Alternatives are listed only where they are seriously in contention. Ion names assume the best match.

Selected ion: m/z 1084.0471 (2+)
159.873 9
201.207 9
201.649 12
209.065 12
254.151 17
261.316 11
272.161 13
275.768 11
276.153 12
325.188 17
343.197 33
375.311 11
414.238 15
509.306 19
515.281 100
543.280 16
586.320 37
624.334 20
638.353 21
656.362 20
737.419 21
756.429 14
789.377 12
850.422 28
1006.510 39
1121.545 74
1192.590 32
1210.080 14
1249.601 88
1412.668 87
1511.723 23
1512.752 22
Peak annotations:
y2 +EK	276.153
y5 +PAA	515.281
y6 +A	586.320
y8 +TY	850.422
y10 +GV	1006.510
y11 +D	1121.545
y12 +A	1192.590
y13 +G	1249.601
y14 +Y	1412.668
y15 +V	1511.723
b3 +IGT	272.161
b7	656.362
b3-H2O	254.151
b6-H2O	509.306
b7-H2O	638.353
b8-H2O	737.419
int. GTIA	343.197
Peptide call: IGTIAAEVYGADGVTYAPAAEK (95%)
Chemical formula: C97H151N23O33; Calculated mass: 2166.0845 Da; Share of listed intensity explained: 76%; Cleavages seen: 11 of 21; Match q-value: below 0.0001; From protein: Formate--tetrahydrofolate ligase (fhs, C0D989)

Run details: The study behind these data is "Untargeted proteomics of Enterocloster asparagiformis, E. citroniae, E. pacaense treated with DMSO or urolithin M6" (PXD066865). Conditions of this sample: material: cell lysate; treatment: vehicle (DMSO); time: 4 h. Cleavage enzyme: trypsin. Measured on Orbitrap Fusion.